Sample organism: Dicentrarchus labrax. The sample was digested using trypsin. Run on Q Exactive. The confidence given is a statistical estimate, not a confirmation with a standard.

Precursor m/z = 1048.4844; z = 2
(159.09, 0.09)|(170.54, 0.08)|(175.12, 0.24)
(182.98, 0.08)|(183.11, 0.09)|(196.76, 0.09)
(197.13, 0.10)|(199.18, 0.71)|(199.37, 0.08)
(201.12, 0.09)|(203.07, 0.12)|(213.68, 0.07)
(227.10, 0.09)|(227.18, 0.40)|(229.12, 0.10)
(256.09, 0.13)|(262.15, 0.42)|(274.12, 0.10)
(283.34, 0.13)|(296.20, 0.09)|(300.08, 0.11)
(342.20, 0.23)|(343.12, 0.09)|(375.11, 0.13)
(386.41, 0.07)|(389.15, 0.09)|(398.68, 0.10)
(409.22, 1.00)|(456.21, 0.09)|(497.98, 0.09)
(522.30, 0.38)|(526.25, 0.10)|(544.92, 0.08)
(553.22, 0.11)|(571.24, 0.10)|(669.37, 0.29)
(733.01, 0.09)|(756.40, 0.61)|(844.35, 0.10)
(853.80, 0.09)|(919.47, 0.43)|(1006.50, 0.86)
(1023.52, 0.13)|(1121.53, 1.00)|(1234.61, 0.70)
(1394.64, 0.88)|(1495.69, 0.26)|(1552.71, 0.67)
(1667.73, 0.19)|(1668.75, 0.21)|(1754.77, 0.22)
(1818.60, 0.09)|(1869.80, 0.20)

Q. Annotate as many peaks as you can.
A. y1 175.12; a2 199.18; internal-LD-CO 201.12; internal-DS 203.07; b2 227.18; internal-LD 229.12; y2 262.15; internal-C[Carbamidomethyl]L 274.12; b3 342.20; internal-DSDG 375.11; internal-C[Carbamidomethyl]LD 389.15; y3 409.22; y4 522.30; b5-H2O 526.25; y5 669.37; y6 756.40; b8-H2O 844.35; y7 919.47; y8 1006.50; y9 1121.53; y10 1234.61; y11 1394.64; y12 1495.69; y13 1552.71; y14 1667.73; y14 isotope 1668.75; y15 1754.77; y16 1869.80

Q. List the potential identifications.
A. LLDSDGTC[Carbamidomethyl]LDSYSFIFSR [high, 99%]

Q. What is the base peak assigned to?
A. The ion observed at m/z 1121.53 is y9. It represents the last 9 residues (DSYSFIFSR), charge 1+.